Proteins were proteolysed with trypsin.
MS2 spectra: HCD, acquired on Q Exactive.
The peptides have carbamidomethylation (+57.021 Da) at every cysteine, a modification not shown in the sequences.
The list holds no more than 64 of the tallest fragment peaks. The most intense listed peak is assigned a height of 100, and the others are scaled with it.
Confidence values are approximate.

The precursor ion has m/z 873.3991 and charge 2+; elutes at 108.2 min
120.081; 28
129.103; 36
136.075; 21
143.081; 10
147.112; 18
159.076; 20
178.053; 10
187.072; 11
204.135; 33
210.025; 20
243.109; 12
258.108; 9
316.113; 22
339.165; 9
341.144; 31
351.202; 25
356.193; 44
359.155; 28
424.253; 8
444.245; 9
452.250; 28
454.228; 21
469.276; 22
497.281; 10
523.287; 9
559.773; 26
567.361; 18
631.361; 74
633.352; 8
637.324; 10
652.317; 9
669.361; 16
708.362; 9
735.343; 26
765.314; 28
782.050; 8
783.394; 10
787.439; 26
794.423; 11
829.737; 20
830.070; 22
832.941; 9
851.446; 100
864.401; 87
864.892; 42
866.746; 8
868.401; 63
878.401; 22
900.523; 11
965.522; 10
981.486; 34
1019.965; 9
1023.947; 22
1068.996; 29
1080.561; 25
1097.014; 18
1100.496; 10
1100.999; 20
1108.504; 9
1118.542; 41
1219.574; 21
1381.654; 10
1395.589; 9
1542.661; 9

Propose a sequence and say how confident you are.
Q[+0.9840]FSYTHICAGASAFGK [almost certain, 98%]

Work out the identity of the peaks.
147.112 y1 | 204.135 y2 | 351.202 y3 | 637.324 y7 | 708.362 y8 | 868.401 y9 | 981.486 y10 | 1118.542 y11 | 559.773 y11^2 | 1219.574 y12 | 735.343 y14^2 | 765.314 b6 | 878.401 b7 | 1395.589 b13 | 1542.661 b14 | 129.103 y1-18 | 864.401 parent-18^2 | 864.892 parent-17^2 | 120.081 imm F | 136.075 imm Y

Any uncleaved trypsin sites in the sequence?
Zero missed sites.

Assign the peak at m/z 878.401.
The peak at m/z 878.401 comes from b7, that is, the first 7 residues (QFSYTHI), charge 1+.

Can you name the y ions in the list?
y1, y2, y3, y7, y8, y9, y10, y11, y12 and y14.